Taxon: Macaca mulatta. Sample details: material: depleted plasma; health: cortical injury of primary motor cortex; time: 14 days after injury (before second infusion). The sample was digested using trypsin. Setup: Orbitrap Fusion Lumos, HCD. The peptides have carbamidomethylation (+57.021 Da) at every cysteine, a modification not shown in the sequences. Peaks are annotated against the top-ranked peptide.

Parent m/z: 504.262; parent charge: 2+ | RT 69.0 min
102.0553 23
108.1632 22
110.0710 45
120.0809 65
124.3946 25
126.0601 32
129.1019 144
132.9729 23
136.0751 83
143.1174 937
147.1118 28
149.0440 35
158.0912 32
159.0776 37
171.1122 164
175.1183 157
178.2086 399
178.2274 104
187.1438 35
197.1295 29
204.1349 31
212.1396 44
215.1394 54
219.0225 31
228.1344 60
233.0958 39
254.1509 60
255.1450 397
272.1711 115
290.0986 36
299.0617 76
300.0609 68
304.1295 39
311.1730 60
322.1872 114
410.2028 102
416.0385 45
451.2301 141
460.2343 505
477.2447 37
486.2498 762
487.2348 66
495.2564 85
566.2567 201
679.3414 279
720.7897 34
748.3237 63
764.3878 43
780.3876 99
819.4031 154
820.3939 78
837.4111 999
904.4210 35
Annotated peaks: y_1 +R = 175.12; y_2 +F = 322.19; y_3 +E = 451.23; y_4 +D = 566.26; y_5 +L = 679.34; y_6 +T = 780.39; y_7 +G = 837.41; b_2 +GI = 171.11; b_3 +G = 228.13; y_1-NH3 = 158.09; y_7-H2O = 819.40; y_7-H2O++ = 410.20; b_4-H2O = 311.17; a_2 = 143.12; parent-H2O++ = 495.26; internal GT = 159.08; internal TL-CO = 187.14; internal TL-H2O = 197.13; internal TL = 215.14; immonium E = 102.06; immonium F = 120.08
Sequences that fit: {"GIGTLDEFR": 0.99}
Modifications: none
Elemental formula: C44H70N12O15
Calculated monoisotopic mass: 1006.5084 Da
Backbone bonds with an ion: 7 of 8
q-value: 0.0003